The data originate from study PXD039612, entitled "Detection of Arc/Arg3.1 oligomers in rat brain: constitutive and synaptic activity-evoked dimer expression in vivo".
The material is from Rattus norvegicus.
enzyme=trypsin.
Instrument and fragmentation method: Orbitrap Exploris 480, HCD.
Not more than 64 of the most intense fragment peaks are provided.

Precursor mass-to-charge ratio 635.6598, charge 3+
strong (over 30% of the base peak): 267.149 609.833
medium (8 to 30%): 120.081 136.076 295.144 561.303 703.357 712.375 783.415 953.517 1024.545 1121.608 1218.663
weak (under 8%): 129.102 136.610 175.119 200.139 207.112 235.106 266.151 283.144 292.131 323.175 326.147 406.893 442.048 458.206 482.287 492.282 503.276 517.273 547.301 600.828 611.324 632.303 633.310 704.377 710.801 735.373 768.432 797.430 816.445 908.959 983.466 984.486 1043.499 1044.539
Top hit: FFYAGTPPAGLATEAHVR
Posterior probability: 0.99
Calculated mass: 1903.9581 Da | Precursor mass error: -0.3 ppm | Explained intensity: 77% | Bond coverage: 11 of 17 | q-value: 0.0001 | Protein match: Endonuclease domain containing 1 (Endod1, D3ZIP8) | Neutral mass: 1903.958 Da | Stretches of unproven order: A4-T6, G10-L11, A15-V17
Interpreted peaks: 175.119: y1; 482.287: y4; 611.324: y5; 712.375: y6; 783.415: y7; 953.517: y9; 1024.545: y10; 1121.608: y11; 561.303: y11^2+; 1218.663: y12; 609.833: y12^2+; 295.144: b2; 458.206: b3; 600.828: y12-18^2+; 267.149: a2; 207.112: internal YA-28; 235.106: internal YA; 266.151: internal PPA; 292.131: internal YAG; 120.081: immonium F; 136.076: immonium Y